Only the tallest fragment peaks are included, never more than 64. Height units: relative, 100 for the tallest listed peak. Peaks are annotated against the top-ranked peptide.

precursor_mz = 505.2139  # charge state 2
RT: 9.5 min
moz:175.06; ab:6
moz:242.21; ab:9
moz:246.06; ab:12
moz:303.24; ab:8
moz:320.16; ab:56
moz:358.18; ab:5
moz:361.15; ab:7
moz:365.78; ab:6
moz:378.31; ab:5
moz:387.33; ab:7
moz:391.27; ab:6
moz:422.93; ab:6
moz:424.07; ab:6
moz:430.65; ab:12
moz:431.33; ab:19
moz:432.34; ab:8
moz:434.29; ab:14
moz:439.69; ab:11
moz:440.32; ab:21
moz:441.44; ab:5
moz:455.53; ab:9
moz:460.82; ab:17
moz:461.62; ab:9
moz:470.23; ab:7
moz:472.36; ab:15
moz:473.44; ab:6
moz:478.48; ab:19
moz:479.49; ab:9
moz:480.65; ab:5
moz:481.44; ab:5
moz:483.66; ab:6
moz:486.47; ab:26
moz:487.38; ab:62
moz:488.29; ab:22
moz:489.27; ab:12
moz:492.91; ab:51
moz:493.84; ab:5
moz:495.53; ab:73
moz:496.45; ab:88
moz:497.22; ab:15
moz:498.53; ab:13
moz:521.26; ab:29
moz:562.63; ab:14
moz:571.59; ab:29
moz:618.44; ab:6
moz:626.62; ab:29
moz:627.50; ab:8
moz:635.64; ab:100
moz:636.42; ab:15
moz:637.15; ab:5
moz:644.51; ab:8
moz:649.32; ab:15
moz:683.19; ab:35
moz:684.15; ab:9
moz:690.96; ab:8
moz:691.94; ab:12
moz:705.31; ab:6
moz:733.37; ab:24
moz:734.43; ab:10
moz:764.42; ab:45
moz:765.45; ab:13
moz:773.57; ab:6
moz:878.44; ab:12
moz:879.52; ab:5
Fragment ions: y1 at 175.06; y3 at 434.29; y4 at 521.26; y5 at 649.32; y6 at 764.42; y7 at 878.44; y7^2+ at 439.69; b2 at 246.06; b3 at 361.15; precursor-H2O^2+ at 496.45; y6 isotope at 765.45; y7 isotope at 879.52
Possible peptides:
- MNDQSC[+57.0215]VR (0.99)
Mods: carbamidomethylation on C6
Molecular formula: C37H64N14O15S2
Theoretical neutral mass: 1008.4117 Da
Share of listed intensity explained: 22%
Cleavages seen: 6 of 7
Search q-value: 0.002
Source protein: Serine/threonine-protein kinase RsbT (rsbT, P42411)
Neutral mass: 1008.413 Da
Stretches of unproven order: C6-V7

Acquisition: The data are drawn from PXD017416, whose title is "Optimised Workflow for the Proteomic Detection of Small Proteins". Taxon: Bacillus subtilis subsp. subtilis str. 168. Recorded for this sample: strain: 168 trp+; material: cells (intracellular proteins); extract: Arg-C digest; method: LTQ Orbitrap Elite, CID. Fragmentation was done with CID. Fragment masses are of low resolution, good to about 0.5 m/z.